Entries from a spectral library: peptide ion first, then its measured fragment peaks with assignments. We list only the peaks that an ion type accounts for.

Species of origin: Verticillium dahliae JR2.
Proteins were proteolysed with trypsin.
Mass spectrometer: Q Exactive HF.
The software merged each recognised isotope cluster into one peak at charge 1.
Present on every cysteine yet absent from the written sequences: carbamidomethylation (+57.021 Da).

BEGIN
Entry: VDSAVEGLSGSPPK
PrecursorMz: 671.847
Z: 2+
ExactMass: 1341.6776
129.102 / 60 [y1-H2O+]
147.114 / 28 [y1+]
159.077 / 70 [int(SA)]
187.108 / 105 [a2+]
215.103 / 256 [b2+]
229.120 / 48 [int(VE)]
240.134 / 17 [int(SAV-H2O)]
244.166 / 187 [y2+]
256.093 / 121 [int(DSA-H2O)]
258.146 / 66 [int(SAV)]
274.106 / 100 [int(DSA)]
284.124 / 155 [b3-H2O+]
302.134 / 143 [b3+]
323.209 / 30 [y3-H2O+]
341.219 / 999 [y3+]
345.176 / 55 [a4+]
355.161 / 165 [b4-H2O+]
373.173 / 241 [b4+]
428.251 / 66 [y4+]
444.243 / 16 [a5+]
472.242 / 20 [b5+]
485.271 / 69 [y5+]
572.304 / 168 [y6+]
685.384 / 27 [y7+]
742.412 / 434 [y8+]
853.440 / 90 [y9-H2O+]
871.456 / 620 [y9+]
970.522 / 321 [y10+]
1041.558 / 77 [y11+]
1128.591 / 106 [y12+]
1243.617 / 50 [y13+]
END
Assignment confidence: 99%

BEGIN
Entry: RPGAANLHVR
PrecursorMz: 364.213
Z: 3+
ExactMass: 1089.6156
86.097 / 440 [imm. L/I]
87.056 / 176 [imm. N]
110.072 / 421 [imm. H]
112.087 / 53 [imm. R-NH3]
155.081 / 18 [int(PG)]
157.109 / 87 [y1-H2O+]
158.094 / 24 [y1-NH3+]
175.119 / 368 [y1+]
186.088 / 25 [int(AN)]
206.127 / 333 [y3++]
223.156 / 23 [int(LH-CO)]
226.118 / 21 [int(PGA)]
227.134 / 17 [b5++]
237.136 / 94 [b2-NH3+]
251.150 / 82 [int(LH)]
254.160 / 61 [b2+]
257.161 / 53 [y2-NH3+]
262.669 / 88 [y4++]
274.188 / 599 [y2+]
311.182 / 132 [b3+]
319.691 / 19 [y5++]
354.226 / 149 [a4+]
382.219 / 463 [b4+]
394.222 / 163 [y3-NH3+]
411.246 / 915 [y3+]
425.262 / 196 [a5+]
453.257 / 478 [b5+]
467.764 / 28 [y9++]
524.332 / 250 [y4+]
539.305 / 145 [a6+]
549.287 / 20 [b6-H2O+]
550.273 / 56 [b6-NH3+]
567.298 / 999 [b6+]
638.374 / 116 [y5+]
652.389 / 231 [a7+]
663.359 / 56 [b7-NH3+]
680.383 / 126 [b7+]
837.469 / 31 [y8+]
1090.622 / 304 [precursor+]
END
Assignment confidence: 99%

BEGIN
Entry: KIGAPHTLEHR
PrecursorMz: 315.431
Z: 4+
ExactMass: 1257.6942
101.071 / 224 [int(GA-CO)]
102.055 / 107 [imm. E]
110.072 / 729 [imm. H]
112.088 / 27 [imm. R-NH3]
129.066 / 102 [int(GA)]
143.118 / 36 [int(IG-CO)]
156.593 / 81 [y2++]
158.093 / 68 [y1-NH3+]
171.113 / 75 [int(IG)]
175.119 / 643 [y1+]
187.144 / 174 [int(TL-CO)]
207.125 / 150 [int(PH-CO)]
215.140 / 29 [int(TL)]
221.104 / 77 [int(HT-H2O)]
225.159 / 30 [b2-NH3+]
235.119 / 758 [int(PH)]
239.114 / 94 [int(HT)]
282.181 / 75 [b3-NH3+]
294.168 / 88 [b6-NH3++]
295.150 / 38 [y2-NH3+]
312.178 / 684 [y2+]
328.180 / 60 [y5++]
344.693 / 33 [b7-NH3++]
353.218 / 190 [b4-NH3+]
363.177 / 84 [int(GAPH)]
423.214 / 104 [y3-H2O+]
441.221 / 372 [y3+]
481.244 / 28 [int(HTLE)]
509.267 / 196 [y9++]
554.305 / 390 [y4+]
637.341 / 260 [y5-H2O+]
655.352 / 999 [y5+]
774.401 / 630 [y6-H2O+]
792.412 / 913 [y6+]
871.452 / 571 [y7-H2O+]
889.463 / 910 [y7+]
999.514 / 132 [y9-H2O+]
END
Assignment confidence: 99%

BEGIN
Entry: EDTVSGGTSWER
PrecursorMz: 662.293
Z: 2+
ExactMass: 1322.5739
175.119 / 156 [y1+]
217.082 / 48 [a2+]
227.065 / 51 [b2-H2O+]
245.077 / 70 [b2+]
328.112 / 211 [b3-H2O+]
346.123 / 94 [b3+]
427.179 / 40 [b4-H2O+]
577.271 / 44 [y4+]
792.359 / 363 [y7+]
879.398 / 999 [y8+]
978.466 / 97 [y9+]
END
Assignment confidence: 99%

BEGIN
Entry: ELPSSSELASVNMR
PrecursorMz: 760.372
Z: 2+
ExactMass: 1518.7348
157.098 / 149 [int(PS-CO)]
167.082 / 57 [int(PS-H2O)]
175.120 / 153 [y1+]
185.092 / 183 [int(PS)]
215.139 / 312 [a2+]
243.134 / 63 [b2+]
254.114 / 147 [int(PSS-H2O)]
272.125 / 60 [int(PSS)]
359.155 / 23 [int(PSSS)]
420.203 / 113 [y3+]
488.198 / 87 [int(PSSSE)]
519.273 / 73 [y4+]
573.291 / 39 [a6+]
601.283 / 97 [b6+]
606.304 / 427 [y5+]
630.305 / 65 [y12-H2O++]
677.342 / 579 [y6+]
790.425 / 462 [y7+]
919.465 / 251 [y8+]
1006.503 / 361 [y9+]
1075.515 / 70 [y10-H2O+]
1093.529 / 527 [y10+]
1180.563 / 465 [y11+]
1259.606 / 32 [y12-H2O+]
1277.617 / 999 [y12+]
END
Assignment confidence: 99%

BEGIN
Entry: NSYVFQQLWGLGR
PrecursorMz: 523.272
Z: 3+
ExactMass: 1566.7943
120.081 / 248 [imm. F]
136.076 / 195 [imm. Y]
158.092 / 20 [y1-NH3+]
159.092 / 259 [imm. W]
174.087 / 88 [a2+]
175.119 / 94 [y1+]
202.082 / 82 [b2+]
215.114 / 24 [y2-NH3+]
232.140 / 62 [y2+]
235.144 / 25 [int(YV-CO)]
244.106 / 20 [int(WG)]
263.139 / 27 [int(YV)]
276.133 / 70 [int(FQ)]
286.152 / 80 [y5-NH3++]
345.224 / 35 [y3+]
347.134 / 60 [b3-H2O+]
348.117 / 16 [b3-NH3+]
350.172 / 19 [int(SYV)]
357.195 / 22 [int(LWG)]
365.146 / 294 [b3+]
385.218 / 65 [y4-NH3+]
402.246 / 626 [y4+]
404.191 / 32 [int(FQQ)]
447.185 / 20 [b4-NH3+]
464.216 / 138 [b4+]
571.303 / 30 [y5-NH3+]
588.326 / 999 [y5+]
593.274 / 19 [b5-H2O+]
611.284 / 30 [b5+]
701.409 / 248 [y6+]
812.433 / 28 [y7-NH3+]
829.462 / 94 [y7+]
850.377 / 18 [b7-NH3+]
1104.585 / 18 [y9+]
END
Assignment confidence: 99%